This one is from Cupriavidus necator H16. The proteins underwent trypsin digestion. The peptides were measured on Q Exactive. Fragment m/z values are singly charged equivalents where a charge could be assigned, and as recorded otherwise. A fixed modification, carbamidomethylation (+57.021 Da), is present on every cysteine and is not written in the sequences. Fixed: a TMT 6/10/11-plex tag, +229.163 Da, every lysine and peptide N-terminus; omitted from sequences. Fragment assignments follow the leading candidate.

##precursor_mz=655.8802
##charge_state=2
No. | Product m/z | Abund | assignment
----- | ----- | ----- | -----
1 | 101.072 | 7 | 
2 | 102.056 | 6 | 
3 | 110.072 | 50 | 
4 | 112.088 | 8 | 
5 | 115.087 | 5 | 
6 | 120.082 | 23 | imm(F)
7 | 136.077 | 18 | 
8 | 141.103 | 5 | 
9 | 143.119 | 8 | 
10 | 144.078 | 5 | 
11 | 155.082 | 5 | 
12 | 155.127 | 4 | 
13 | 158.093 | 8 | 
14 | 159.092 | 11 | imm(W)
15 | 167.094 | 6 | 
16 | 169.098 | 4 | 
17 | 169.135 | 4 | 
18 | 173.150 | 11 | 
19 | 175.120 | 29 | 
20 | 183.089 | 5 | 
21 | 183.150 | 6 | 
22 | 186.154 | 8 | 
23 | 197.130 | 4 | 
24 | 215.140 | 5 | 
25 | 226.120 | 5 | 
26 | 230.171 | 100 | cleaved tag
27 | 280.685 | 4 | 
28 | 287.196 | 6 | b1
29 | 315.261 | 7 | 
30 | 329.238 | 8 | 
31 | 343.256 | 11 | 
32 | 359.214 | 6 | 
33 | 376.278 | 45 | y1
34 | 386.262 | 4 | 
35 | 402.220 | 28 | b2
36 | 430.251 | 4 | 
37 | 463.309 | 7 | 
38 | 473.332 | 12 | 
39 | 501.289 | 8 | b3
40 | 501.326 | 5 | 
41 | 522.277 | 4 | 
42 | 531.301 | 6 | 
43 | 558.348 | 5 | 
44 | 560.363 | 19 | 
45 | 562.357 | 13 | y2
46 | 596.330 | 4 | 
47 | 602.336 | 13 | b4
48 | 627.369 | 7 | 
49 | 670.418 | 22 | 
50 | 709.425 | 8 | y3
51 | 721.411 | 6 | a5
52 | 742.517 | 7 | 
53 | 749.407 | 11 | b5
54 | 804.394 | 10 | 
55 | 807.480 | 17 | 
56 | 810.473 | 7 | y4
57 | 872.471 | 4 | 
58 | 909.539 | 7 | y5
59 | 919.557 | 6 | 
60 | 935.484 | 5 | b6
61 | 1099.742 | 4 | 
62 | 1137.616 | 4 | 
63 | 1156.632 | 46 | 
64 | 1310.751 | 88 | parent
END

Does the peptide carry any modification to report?
The answer is no.

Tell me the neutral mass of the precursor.
1309.746 Da, obtained as 2 × (m/z − 1.00728).

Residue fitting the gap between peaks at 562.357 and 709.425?
The spacing comes out at 147.068. That corresponds to phenylalanine (F), residue mass 147.068.

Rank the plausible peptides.
#1 GDVTFWK, 0.99

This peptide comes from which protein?
Molybdopterin molybdenumtransferase (moeA2, Q0K8K5), residues 287 to 293.

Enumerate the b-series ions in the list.
b1, b2, b3, b4, b5 and b6.

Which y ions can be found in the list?
y1, y2, y3, y4 and y5.